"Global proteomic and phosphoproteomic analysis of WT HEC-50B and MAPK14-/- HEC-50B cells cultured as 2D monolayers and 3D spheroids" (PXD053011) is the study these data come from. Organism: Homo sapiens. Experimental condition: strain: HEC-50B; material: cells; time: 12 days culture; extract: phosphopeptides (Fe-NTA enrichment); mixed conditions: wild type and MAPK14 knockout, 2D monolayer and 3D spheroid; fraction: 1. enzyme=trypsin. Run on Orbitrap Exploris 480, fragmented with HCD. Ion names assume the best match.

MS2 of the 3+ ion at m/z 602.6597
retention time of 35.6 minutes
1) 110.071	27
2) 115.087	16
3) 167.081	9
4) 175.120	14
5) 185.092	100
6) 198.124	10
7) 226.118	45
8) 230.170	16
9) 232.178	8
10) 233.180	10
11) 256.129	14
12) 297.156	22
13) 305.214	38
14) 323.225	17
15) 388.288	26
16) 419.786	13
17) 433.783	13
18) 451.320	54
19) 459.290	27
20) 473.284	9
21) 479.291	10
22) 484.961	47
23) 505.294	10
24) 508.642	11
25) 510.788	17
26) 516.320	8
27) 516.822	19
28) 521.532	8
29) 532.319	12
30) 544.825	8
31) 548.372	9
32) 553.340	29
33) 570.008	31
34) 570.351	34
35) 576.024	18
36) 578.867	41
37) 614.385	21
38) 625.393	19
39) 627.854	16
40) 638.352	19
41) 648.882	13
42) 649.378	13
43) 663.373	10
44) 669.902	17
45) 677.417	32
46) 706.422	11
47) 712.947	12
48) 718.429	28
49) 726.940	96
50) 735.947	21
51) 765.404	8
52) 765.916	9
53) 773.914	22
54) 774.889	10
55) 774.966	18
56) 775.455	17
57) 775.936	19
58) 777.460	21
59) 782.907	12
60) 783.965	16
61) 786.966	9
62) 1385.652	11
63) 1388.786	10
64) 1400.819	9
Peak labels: 451.320 [y1 +K[TMTpro]]; 627.854 [y8++]; 663.373 [y9++ +A]; 775.936 [y11++ +PQ]; 185.092 [b2 +[Acetyl]-AA]; 256.129 [b3 +A]; 578.867 [y8-H3PO4++]; 614.385 [y9-H3PO4++]; 726.940 [y11-H3PO4++]; 167.081 [b2-H2O]; 570.008 [prec-H3PO4+++]; 226.118 [internal APG]; 297.156 [internal APQ]; 305.214 [tag ion]
Interpretation: [Acetyl]-AAAPQAPGRGS[Phospho]LRK[TMTpro]
ID confidence: 0.90
PTMs: acetylation on the N-terminus, phosphorylation on S11 and a TMTpro tag on K14
Formula: C68[13C]7H130N23[15N]2O24P
Theoretical neutral mass: 1804.9634 Da
Explained intensity: 39%
Bond coverage: 5 of 13
Protein match: Ribonuclease P protein subunit p38 (RPP38, P78345)
Residues: 2-15
Protein's organism: Homo sapiens
Observed mass: 1804.957 Da